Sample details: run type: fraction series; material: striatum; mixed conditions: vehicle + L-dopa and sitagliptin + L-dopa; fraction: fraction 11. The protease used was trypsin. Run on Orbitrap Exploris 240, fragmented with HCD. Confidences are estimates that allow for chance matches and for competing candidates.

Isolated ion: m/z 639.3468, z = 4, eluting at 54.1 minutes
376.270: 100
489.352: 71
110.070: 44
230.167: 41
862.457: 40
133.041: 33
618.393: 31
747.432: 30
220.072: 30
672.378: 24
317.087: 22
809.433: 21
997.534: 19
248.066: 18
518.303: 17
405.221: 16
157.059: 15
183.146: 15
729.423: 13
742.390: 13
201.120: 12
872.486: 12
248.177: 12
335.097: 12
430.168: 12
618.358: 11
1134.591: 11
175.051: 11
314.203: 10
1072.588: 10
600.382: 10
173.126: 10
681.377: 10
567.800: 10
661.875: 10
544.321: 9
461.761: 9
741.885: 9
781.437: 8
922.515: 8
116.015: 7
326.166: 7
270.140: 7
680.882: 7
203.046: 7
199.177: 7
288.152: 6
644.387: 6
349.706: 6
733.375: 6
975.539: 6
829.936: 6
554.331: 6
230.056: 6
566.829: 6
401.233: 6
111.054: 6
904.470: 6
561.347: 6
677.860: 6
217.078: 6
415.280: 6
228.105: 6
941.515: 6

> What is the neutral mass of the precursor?
2553.358 Da. Working: subtract the proton mass 1.00728 from the m/z, then multiply by 4.

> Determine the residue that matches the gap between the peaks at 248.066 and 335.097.
The spacing comes out at 87.031. That corresponds to serine (S), residue mass 87.032.

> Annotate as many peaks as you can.
110.070 Imm-H
133.041 a1
173.126 internal SI-CO
201.120 internal SI
220.072 a2
230.056 b2-H2O
230.167 cleaved tag
248.066 b2
270.140 internal SSI-H2O
288.152 internal SSI
314.203 internal SIL
317.087 b3-H2O
326.166 internal PLD
335.097 b3
376.270 y1
401.233 internal SSIL
415.280 internal GK(tmt)
430.168 b4-H2O
489.352 y2
544.321 internal GK(tmt)E
600.382 y3-H2O
618.393 y3
672.378 internal GK(tmt)EQ
677.860 b10(2+)
681.377 internal HGK(tmt)E
729.423 y4-H2O
733.375 b11-NH3(2+)
741.885 b11(2+)
742.390 b11(2+) M+1
747.432 y4
862.457 y5
872.486 y11(2+)
904.470 b14(2+)
975.539 y6
1072.588 y7

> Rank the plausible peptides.
C(cam)SSILLHGK(tmt)EQPLDEELK(tmt)
Reliability: very high
Not ruled out: none found

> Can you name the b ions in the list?
b2, b3, b10, b11 and b14.

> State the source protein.
Sodium/potassium-transporting ATPase subunit alpha-1 (Atp1a1, Q8VDN2), residues 518 to 535.

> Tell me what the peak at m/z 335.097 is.
At m/z 335.097: b3, corresponding to the first 3 residues (CSS), charge 1+.